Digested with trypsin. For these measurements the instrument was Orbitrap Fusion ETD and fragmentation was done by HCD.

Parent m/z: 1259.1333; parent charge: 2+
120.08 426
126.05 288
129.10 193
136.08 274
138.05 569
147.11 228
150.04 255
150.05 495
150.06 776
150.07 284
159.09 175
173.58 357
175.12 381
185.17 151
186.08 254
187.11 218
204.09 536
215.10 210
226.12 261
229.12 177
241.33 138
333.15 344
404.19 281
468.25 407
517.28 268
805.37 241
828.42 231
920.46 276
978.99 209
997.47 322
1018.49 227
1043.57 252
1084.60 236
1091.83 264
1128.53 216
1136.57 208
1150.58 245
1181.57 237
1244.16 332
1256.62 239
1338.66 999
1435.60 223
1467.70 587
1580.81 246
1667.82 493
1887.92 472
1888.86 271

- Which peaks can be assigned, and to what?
  175.12 is y1 +R, 997.47 is y8, 1128.53 is y9 +M, 1338.66 is y11 +PI, 1467.70 is y12 +E, 1580.81 is y13 +I, 1667.82 is y14 +S, 1887.92 is y16 +GY, 333.15 is b3 +NFA, 404.19 is b4 +A, 517.28 is b5 +L, 920.46 is b9-17, 120.08 is immonium F, 136.08 is immonium Y

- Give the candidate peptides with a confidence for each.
  NFAALLGYSIEPIMLYQDMTAR [near certain, 99%]